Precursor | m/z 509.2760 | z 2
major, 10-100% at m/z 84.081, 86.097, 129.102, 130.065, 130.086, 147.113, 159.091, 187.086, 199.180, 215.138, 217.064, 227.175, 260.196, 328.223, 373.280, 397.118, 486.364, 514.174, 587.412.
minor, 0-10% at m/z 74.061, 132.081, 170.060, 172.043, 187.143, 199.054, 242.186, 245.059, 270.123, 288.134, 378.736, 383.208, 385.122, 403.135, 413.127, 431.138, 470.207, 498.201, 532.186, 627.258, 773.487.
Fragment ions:
147.113 → y1 +K
260.196 → y2 +L
373.280 → y3 +L
486.364 → y4 +I
587.412 → y5 +T
773.487 → y6 +W
245.059 → b2 +C[+39.9949]T
431.138 → b3 +W
532.186 → b4 +T
129.102 → y1-H2O
130.086 → y1-NH3
242.186 → y2-H2O
378.736 → y6-NH3²⁺
413.127 → b3-H2O
514.174 → b4-H2O
627.258 → b5-H2O
217.064 → a2
187.143 → internal-TI-CO
199.180 → internal-IL-CO
215.138 → internal-TI
227.175 → internal-IL
270.123 → internal-TW-H2O
288.134 → internal-TW
328.223 → internal-TIL
74.061 → immonium T
84.081 → immonium K-NH3
86.097 → immonium L/I
159.091 → immonium W
Candidate: C[+39.9949]TWTILLK
Confidence in the match: more likely than not

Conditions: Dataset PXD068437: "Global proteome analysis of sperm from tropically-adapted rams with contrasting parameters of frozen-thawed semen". Sample origin: Ovis aries. Experimental condition: strain: hair sheep. Protease used: trypsin. MS used: Q Exactive Plus.